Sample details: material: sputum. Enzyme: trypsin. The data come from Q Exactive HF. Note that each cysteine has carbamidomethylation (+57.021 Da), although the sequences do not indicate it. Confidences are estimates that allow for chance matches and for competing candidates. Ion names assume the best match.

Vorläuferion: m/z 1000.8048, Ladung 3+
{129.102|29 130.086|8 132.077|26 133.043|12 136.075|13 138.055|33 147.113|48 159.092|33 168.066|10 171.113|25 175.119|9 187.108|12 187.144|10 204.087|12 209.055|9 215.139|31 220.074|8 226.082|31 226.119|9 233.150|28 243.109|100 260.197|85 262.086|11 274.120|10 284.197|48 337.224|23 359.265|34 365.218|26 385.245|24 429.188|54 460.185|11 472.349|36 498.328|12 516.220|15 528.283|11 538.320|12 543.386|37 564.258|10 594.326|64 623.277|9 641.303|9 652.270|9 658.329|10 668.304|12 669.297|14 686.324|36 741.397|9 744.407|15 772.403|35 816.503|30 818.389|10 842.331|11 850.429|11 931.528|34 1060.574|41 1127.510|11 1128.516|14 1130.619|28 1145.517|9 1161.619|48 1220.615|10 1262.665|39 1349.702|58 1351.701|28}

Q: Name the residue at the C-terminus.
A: Lysine (K)

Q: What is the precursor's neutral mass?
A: 2999.393 Da, i.e. (m/z − 1.00728) × 3.

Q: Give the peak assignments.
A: y1 +K at 147.113, y2 +L at 260.197, y3 +V at 359.265, y4 +L at 472.349, y5 +A at 543.386, y7 +CI at 816.503, y8 +D at 931.528, y9 +E at 1060.574, y10 +T at 1161.619, y11 +T at 1262.665, y12 +S at 1349.702, b2 +NQ at 243.109, b3 +W at 429.188, b4 +S at 516.220, b6 +GL at 686.324, b11 at 1145.517, y1-H2O at 129.102, y1-NH3 at 130.086, b2-NH3 at 226.082, b6-NH3 at 669.297, b11-H2O at 1127.510, a6 at 658.329, GL internal at 171.113, SV internal at 187.108, TC internal at 262.086, WS internal at 274.120, ALV internal at 284.197, DCIA internal at 460.185, Imm-C(cam) at 133.043, Imm-W at 159.092, b11-H2O 13C at 1128.516

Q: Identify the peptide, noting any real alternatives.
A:
1. NQWSGLSEGSVTCSSASTTEDCIALVLK [near certain]

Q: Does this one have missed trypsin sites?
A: No, none.

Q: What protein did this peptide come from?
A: Lactotransferrin (LTF, P02788), residues 378 to 405.

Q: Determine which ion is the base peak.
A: The peak at m/z 243.109 is assigned to b2, which represents the first 2 residues (NQ), charge 1+.